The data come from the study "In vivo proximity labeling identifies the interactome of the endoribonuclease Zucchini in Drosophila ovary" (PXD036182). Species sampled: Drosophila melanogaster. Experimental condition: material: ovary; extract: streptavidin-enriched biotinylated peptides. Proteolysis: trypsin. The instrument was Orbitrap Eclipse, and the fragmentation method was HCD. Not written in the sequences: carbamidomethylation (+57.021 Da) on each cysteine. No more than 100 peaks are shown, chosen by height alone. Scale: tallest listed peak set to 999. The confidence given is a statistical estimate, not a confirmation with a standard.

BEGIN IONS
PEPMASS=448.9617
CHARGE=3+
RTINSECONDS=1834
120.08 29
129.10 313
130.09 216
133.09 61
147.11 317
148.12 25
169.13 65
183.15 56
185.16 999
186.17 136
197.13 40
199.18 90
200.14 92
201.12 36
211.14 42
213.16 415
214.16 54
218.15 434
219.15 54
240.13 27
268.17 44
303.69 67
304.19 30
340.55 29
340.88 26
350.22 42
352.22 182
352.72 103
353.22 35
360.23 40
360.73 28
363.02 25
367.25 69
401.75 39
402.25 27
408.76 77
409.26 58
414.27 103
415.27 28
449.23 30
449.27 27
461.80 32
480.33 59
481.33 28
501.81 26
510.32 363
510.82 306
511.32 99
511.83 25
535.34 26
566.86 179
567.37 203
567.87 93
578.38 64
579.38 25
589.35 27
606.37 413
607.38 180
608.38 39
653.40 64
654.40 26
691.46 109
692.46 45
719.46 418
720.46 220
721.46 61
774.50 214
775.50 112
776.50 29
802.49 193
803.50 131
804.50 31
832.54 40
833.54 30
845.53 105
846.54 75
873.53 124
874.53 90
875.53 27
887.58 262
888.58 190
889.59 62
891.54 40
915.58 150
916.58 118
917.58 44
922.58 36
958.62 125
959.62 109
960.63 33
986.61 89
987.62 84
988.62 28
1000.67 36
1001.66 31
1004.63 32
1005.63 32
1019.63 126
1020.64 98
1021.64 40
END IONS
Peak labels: 185.16 a2, 218.15 y2, 213.16 b2, 606.37 int(PIRPAA), 510.32 y10^2, 147.11 y1, 129.10 y1-H2O, 510.82 y10^2 iso1, 130.09 y1-NH3, 567.37 y11^2 iso1, 607.38 int(PIRPAA) iso1, 566.86 y11^2, 186.17 a2 iso1, 1019.63 y10, 414.27 y4, 511.32 y10^2 iso2, 1020.64 y10 iso1, 567.87 y11^2 iso2, 200.14 y2-H2O, 367.25 int(PIR), 169.13 int(PV-CO), 653.40 y7, 480.33 int(LPIR), 183.15 int(LP-CO), 219.15 y2 iso1, 214.16 b2 iso1, 268.17 int(APV), 211.14 int(LP), 1021.64 y10 iso2, 197.13 int(PV), 608.38 int(PIRPAA) iso2, 922.58 y9, 201.12 y2-NH3, 461.80 y9^2, 340.55 y10^3, 415.27 y4 iso1, 481.33 int(LPIR) iso1, 240.13 int(PAA), 501.81 y10-NH3^2, 654.40 y7 iso1, 535.34 int(PIRPA), 340.88 y10^3 iso1, 148.12 y1 iso1, 511.83 y10^2 iso3
Proposed peptide: VILPIRPAAPVAK, 99%
Chemical formula: C64H113N17O14
Theoretical neutral mass: 1343.8653 Da
Precursor mass error: -1.5 ppm